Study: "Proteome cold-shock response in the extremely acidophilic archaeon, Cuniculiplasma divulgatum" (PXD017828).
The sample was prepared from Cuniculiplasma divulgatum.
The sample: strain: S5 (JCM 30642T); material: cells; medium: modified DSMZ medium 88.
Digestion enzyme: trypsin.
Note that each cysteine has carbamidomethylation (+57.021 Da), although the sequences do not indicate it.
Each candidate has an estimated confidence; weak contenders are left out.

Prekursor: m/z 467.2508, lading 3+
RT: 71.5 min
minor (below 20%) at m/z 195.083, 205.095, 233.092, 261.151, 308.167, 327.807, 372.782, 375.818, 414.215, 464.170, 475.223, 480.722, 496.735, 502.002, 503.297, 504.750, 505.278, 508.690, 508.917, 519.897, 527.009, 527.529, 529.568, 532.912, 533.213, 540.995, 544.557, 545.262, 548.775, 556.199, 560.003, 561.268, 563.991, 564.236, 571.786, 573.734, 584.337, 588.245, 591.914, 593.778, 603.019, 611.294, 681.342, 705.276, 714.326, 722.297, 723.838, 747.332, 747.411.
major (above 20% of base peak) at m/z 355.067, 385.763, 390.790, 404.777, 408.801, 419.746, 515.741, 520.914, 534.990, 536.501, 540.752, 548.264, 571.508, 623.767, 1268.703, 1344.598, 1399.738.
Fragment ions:
233.092: b2
261.151: y3
504.750: b9-H2O^2
505.278: y5
584.337: y11^2
747.411: y7
1268.703: y12
1399.738: prec
Proposed peptides:
- MTIGHILEMIGGK (90%)
Matched intensity: 14%